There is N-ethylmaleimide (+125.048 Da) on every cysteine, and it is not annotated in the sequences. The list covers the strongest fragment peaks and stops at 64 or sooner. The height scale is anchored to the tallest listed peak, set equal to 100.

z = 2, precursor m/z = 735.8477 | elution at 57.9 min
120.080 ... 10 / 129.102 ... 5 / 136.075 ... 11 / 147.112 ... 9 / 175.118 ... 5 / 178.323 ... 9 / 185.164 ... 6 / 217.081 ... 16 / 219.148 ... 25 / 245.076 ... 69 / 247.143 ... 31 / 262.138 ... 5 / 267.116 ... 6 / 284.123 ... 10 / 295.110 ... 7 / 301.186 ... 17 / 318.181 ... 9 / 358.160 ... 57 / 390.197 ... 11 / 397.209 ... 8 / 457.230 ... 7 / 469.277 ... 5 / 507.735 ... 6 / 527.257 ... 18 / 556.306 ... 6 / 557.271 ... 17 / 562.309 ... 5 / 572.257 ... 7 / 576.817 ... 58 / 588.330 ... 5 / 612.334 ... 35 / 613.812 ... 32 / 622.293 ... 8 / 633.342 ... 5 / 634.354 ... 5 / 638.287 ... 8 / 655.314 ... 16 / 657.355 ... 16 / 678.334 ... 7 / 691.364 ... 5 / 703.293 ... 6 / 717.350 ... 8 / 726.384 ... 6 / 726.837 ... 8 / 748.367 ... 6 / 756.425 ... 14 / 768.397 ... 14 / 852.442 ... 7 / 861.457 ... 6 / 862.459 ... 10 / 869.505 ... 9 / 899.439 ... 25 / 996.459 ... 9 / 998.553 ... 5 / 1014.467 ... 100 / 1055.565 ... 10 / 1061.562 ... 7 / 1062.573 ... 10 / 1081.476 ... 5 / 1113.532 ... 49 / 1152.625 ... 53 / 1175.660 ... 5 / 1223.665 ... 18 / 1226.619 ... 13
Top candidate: DELVDMIQHGADK
Estimated confidence: very strong
Mods: none | Molecular formula: C61H99N17O23S | Calculated mass: 1469.6820 Da | Matched intensity: 51% | Backbone bonds with an ion: 11 of 12 | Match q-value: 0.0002 | Precursor neutral mass: 1469.681 Da | Residues whose order the peaks leave open: G10-A11
Interpreted peaks: {"147.112": "y1", "262.138": "y2", "390.197": "y4", "527.257": "y5", "655.314": "y6", "768.397": "y7", "899.439": "y8", "1014.467": "y9", "507.735": "y9++", "1113.532": "y10", "557.271": "y10++", "1226.619": "y11", "613.812": "y11++", "678.334": "y12++", "245.076": "b2", "358.160": "b3", "457.230": "b4", "572.257": "b5", "703.293": "b6", "129.102": "y1-H2O", "638.287": "y6-NH3", "996.459": "y9-H2O", "217.081": "a2", "726.837": "precursor-H2O++"}

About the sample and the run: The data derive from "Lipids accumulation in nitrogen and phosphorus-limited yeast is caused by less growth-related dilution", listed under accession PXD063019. Species in the dataset: Yarrowia lipolytica and Rhodotorula toruloides. Sample conditions: strain: IFO0880; material: cells; method: label-free data-dependent acquisition, Orbitrap Fusion Lumos. Cleaved with trypsin. Fragmentation = HCD.